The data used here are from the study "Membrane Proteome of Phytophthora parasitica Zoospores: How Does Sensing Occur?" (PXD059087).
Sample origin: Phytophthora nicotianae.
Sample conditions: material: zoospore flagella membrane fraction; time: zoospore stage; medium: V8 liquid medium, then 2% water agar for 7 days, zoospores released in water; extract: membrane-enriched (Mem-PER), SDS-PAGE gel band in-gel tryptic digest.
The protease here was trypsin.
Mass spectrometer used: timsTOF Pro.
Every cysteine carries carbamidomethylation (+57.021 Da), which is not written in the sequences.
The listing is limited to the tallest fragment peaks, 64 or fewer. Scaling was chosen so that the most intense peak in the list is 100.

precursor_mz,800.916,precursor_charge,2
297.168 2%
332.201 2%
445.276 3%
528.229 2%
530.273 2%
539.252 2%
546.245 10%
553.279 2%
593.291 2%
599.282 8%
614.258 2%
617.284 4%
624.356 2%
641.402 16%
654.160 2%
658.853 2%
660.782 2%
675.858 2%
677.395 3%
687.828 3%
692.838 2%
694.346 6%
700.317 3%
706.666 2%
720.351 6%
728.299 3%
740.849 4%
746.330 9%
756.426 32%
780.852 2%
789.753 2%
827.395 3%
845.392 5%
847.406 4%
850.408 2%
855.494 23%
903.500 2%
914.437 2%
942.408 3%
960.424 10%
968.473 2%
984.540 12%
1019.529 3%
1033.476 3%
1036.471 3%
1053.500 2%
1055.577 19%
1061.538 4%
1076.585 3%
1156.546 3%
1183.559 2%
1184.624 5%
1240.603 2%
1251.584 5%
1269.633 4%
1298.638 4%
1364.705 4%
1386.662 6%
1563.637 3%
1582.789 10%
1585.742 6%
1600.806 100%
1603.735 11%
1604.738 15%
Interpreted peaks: {"332.201": "y3 +GQK", "445.276": "y4 +I", "641.402": "y6 +PV", "756.426": "y7 +N(deam)", "855.494": "y8 +V", "984.540": "y9 +E", "1055.577": "y10 +A", "1184.624": "y11 +E", "1386.662": "y13 +SD", "546.245": "b5", "617.284": "b6 +A", "746.330": "b7 +E", "845.392": "b8 +V", "960.424": "b9 +N(deam)", "1156.546": "b11 +PV", "1269.633": "b12 +I", "528.229": "b5-H2O", "827.395": "b8-H2O", "942.408": "b9-H2O", "1600.806": "precursor"}
Sequences that fit:
#1 TLSDEAEVN(deam)PVIGQK, 99%
Chemical formula: C68H113N17O27
Calculated monoisotopic mass: 1599.7992 Da
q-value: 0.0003
Observed mass: 1599.817 Da